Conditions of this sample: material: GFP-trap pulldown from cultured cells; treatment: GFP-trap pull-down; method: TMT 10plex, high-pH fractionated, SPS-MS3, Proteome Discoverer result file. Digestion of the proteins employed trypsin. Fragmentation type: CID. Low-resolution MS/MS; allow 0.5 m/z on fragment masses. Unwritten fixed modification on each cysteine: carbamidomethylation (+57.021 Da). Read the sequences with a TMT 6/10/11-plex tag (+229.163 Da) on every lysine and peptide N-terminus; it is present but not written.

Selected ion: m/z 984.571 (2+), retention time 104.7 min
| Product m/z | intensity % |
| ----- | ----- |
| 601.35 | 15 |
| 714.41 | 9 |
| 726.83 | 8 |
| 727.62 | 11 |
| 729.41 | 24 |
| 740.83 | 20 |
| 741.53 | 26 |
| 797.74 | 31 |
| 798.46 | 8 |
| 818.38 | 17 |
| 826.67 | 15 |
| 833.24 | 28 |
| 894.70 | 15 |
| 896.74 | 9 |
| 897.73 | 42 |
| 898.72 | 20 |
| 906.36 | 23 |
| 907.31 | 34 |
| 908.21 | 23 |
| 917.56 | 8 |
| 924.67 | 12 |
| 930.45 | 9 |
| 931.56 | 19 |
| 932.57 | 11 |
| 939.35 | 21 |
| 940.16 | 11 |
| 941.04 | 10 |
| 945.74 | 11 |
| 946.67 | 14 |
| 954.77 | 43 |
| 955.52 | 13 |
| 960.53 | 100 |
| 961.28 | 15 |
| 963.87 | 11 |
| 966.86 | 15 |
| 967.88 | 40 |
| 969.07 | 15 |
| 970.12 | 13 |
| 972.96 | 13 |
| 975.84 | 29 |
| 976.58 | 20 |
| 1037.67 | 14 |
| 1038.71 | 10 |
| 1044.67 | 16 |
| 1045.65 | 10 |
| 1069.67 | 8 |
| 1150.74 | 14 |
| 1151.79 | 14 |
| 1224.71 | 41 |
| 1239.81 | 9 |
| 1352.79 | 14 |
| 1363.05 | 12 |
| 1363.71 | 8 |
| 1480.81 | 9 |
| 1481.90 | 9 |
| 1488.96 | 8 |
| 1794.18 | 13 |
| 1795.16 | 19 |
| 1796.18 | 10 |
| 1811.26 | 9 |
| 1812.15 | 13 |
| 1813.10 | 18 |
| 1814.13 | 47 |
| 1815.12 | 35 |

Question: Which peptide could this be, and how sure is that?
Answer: SYSKLLCGLLAER
Assignment confidence: high
Also possible: -

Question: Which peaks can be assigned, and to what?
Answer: y5 (601.35); y7 (818.38); y8 (931.56); y9 (1044.67); y11 (1488.96); y12^2+ (826.67); b4 (924.67); b5 (1037.67); b6 (1150.74); b9 (1480.81); b10^2+ (797.74); b11^2+ (833.24); b12 (1794.18); b12^2+ (897.73); precursor-18^2+ (975.84); y8 isotope (932.57); b5 isotope (1038.71); y9 isotope (1045.65); b9 isotope (1481.90)

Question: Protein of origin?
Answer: Macrophage migration inhibitory factor (MIF, P14174), residues 75 to 87.

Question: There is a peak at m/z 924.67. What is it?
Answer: At m/z 924.67: b4, corresponding to the first 4 residues (SYSK), charge 1+.

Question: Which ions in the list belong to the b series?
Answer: b4, b5, b6, b9, b10, b11 and b12.